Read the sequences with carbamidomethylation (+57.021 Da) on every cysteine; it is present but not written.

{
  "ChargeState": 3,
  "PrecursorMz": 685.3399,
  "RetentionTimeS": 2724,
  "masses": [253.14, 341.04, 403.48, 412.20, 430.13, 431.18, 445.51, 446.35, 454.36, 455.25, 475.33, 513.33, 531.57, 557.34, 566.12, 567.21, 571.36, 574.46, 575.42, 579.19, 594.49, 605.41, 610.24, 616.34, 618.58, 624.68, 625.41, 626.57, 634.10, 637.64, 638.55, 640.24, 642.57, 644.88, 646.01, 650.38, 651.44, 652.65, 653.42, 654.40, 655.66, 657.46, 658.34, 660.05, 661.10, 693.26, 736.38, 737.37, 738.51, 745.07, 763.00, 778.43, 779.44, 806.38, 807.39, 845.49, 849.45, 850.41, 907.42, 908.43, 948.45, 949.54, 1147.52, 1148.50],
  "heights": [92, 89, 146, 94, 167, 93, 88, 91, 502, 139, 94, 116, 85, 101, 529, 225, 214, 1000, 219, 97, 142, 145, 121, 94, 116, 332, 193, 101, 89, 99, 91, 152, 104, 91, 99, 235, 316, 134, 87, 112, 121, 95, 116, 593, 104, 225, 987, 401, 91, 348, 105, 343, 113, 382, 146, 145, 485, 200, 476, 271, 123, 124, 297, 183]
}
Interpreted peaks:
y4	566.12
y6	736.38
y7	849.45
y10	1147.52
y10^2+	574.46
y11^2+	624.68
b2	253.14
b5	579.19
b6	693.26
b7	806.38
b8	907.42
b8^2+	454.36
b12^2+	660.05
b14^2+	745.07
y4 13C	567.21
y6 13C	737.37
b7 13C	807.39
y7 13C	850.41
b8 13C	908.43
y10 13C	1148.50
Best hit: HDPTQNITPSNLGINNYR (confidence 0.90)
Elemental formula: C87H136N28O30
Theoretical neutral mass: 2052.9977 Da
Precursor mass error: +0.1 ppm
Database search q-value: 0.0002
From protein: Kinesin (TCDM_12876, V5AK68)
Protein positions: 797-814
Taxon: Trypanosoma cruzi
Measured neutral mass: 2052.998 Da
Residues whose order the peaks leave open: H1-D2, P3-Q5, P9-N11, G13-I14, N15-R18

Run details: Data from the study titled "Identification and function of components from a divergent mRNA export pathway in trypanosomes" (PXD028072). Species of origin: Trypanosoma cruzi Dm28c. The sample: strain: Dm28c; genotype: wild type. Digestion of the proteins employed trypsin. The measurements were made on LTQ Orbitrap XL ETD. Fragment tolerance: 0.5 m/z.